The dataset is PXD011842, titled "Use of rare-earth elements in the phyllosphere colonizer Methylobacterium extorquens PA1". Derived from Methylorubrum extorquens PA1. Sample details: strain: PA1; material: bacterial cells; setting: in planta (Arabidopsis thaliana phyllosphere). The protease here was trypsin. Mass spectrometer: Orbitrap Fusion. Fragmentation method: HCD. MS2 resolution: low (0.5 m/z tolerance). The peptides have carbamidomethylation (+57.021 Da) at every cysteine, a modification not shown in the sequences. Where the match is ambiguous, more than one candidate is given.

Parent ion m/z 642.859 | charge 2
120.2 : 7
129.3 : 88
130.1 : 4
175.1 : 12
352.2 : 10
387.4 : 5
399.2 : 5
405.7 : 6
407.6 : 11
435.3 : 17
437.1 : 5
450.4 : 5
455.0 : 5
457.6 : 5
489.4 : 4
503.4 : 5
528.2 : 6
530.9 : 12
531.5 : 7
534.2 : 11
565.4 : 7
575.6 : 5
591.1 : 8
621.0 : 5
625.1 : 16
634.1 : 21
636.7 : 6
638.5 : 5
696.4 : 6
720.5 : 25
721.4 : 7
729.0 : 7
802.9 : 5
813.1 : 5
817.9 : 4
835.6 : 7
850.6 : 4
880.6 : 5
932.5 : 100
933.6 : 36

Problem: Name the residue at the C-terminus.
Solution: Arginine [R].

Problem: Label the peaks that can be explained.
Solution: y1 +R = 175.1; y3 +FL = 435.3; y4 +V = 534.2; y5 +W = 720.5; y6 +D = 835.6; y7 +P = 932.5; y8(2+) +K = 530.9; b4 = 450.4; b5 +D = 565.4; b7 +WV = 850.6; prec-H2O(2+) = 634.1; imm(F) = 120.2; y5 M+1 = 721.4; y7 M+1 = 933.6

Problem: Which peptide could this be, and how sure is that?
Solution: {"(pyro)-QIKPDWVFLR": 0.99}

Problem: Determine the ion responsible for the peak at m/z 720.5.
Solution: Ion: y5. m/z: 720.5. Corresponds to the last 5 residues (WVFLR), charge 1+.

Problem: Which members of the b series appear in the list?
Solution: b4, b5 and b7.

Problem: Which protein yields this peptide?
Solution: ABC transporter permease (BK022_09145, A0A1S1P1R1), residues 237 to 246 (other genes whose proteins hold it: 1).

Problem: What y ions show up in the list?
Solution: y1, y3, y4, y5, y6, y7 and y8.